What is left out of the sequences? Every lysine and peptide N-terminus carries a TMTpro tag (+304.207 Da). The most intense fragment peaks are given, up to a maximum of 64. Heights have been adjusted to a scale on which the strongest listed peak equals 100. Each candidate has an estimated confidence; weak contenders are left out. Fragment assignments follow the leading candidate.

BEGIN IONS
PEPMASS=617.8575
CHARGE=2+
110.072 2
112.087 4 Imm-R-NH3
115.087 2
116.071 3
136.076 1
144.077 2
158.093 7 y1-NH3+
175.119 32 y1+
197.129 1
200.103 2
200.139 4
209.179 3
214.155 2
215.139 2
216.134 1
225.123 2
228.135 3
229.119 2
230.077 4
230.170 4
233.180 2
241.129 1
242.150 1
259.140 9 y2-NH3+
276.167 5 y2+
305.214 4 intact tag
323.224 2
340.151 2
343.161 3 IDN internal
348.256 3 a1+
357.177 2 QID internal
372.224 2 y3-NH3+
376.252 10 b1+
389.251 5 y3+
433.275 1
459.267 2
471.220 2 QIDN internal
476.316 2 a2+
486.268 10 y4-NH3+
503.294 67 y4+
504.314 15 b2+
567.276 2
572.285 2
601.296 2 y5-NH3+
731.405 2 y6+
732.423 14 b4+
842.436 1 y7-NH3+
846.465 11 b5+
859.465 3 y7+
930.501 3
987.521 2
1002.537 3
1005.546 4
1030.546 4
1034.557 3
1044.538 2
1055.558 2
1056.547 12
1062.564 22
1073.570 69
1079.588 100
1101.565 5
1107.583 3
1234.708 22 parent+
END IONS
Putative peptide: AQIDNLTR - very high, 99%
Modifications: only the fixed ones; Elemental formula: C46[13C]7H92N14[15N]2O17; Error: +0.2 ppm; Matched intensity: 45%; Stretches of unproven order: I3-D4

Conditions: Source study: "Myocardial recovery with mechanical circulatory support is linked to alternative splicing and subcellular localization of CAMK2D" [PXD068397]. Taxonomy: Homo sapiens. Proteolysis: trypsin. The peptides were measured on Q Exactive HF-X. The peak lists were processed by MaxQuant, which moves fragments of known charge to their 1+ m/z.